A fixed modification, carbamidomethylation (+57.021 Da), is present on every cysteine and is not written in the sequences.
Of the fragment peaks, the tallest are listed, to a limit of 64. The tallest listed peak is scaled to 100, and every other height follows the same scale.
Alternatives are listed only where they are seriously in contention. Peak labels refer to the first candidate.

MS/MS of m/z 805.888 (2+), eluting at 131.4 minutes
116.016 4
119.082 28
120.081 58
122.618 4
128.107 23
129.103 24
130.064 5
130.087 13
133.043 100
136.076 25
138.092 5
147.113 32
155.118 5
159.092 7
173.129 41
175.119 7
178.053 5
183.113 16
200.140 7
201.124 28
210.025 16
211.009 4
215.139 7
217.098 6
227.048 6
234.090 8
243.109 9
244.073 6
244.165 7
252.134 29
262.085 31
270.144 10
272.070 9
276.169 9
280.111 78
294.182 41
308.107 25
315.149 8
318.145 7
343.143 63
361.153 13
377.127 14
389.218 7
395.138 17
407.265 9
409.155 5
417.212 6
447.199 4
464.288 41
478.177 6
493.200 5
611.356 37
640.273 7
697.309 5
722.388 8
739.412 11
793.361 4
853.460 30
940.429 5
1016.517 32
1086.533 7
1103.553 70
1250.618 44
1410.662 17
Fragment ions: 120.081 Imm-F; 129.103 y1-H2O; 130.087 y1-NH3; 133.043 Imm-C(cam); 136.076 Imm-Y; 147.113 y1; 173.129 a2; 183.113 b2-H2O; 201.124 b2; 234.090 internal-TC-CO; 243.109 internal-NQ; 244.073 internal-TC-H2O; 262.085 internal-TC; 276.169 y2-H2O; 280.111 internal-CF-CO; 294.182 y2; 308.107 internal-CF; 343.143 b3-H2O; 361.153 b3; 377.127 internal-CFS-H2O; 395.138 internal-CFS; 407.265 y3; 409.155 internal-TCF; 447.199 internal-NQFG; 464.288 y4; 611.356 y5; 697.309 y11-NH3 2+; 722.388 y6-NH3; 739.412 y6; 853.460 y7; 1016.517 y8; 1086.533 y9-NH3; 1103.553 y9; 1250.618 y10; 1410.662 y11
Likeliest peptide: VTCFSYNQFGLFK
Certainty: 0.99
Chemical formula: C76H107N17O20S | Calculated mass: 1609.7599 Da | Bond coverage: 11 of 12 | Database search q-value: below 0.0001 | Source protein: Uncharacterized protein (LtaPh_0704600, A0A640K9I7) | Protein positions: 71-83 | Protein's organism: Leishmania tarentolae | Observed mass: 1609.761 Da

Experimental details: Organisms in this study: Leishmania tarentolae and Trypanosoma cruzi cruzi. Proteins precipitated in cold ammonium acetate/methanol, digested with trypsin, analysed by nanoLC-MS/MS on a Q Exactive Plus with EASY-nanoLC 1000, label-free. The proteins had been digested by trypsin. Fragmentation type: HCD.